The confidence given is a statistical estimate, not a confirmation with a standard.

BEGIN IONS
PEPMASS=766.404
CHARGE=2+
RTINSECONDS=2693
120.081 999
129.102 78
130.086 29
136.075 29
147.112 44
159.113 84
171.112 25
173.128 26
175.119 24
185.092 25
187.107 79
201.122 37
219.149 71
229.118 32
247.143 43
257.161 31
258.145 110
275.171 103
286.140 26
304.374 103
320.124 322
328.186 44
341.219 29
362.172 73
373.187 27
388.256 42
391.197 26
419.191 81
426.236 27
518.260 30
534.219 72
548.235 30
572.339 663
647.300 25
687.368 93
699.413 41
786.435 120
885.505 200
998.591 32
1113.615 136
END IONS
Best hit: GDFVDIVVDPSIQK, probability 99%
Modifications: none
Chemical formula: C69H110N16O23
Calculated monoisotopic mass: 1530.7930 Da
Backbone bonds with an ion: 10 of 13
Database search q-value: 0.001
Observed mass: 1530.793 Da
Order not shown by the fragments: G1-F3, P10-S11
Ions assigned: Imm-F (120.08); y1-18 (129.10); y1-17 (130.09); y1 (147.11); int. SI-28 (173.13); int. PS (185.09); int. SI (201.12); int. FV-28 (219.15); int. DI (229.12); int. FV (247.14); y2-18 (257.16); y2-17 (258.15); y2 (275.17); b3 (320.12); int. VDI (328.19); int. DFV (362.17); y3 (388.26); a4 (391.20); b4 (419.19); int. PSIQ (426.24); b5 (534.22); y5 (572.34); b6 (647.30); y6 (687.37); y7 (786.44); y8 (885.51); y9 (998.59); y10 (1113.62)

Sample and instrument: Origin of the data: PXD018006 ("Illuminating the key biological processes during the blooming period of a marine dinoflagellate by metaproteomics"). The material is from Prorocentrum donghaiense. Trypsin digestion, Strata-X C18 desalting, high-pH reversed-phase fractionation into 10 fractions, each analysed twice by nano-LC-MS/MS on a Q Exactive HF, data-dependent top-30 acquisition, label-free. The sample: material: cells (field phytoplankton); setting: coastal sea, dinoflagellate bloom area; extract: tryptic peptides, high-pH reversed-phase fraction. The protease used was trypsin. Spectra from Q Exactive HF, fragmentation method HCD.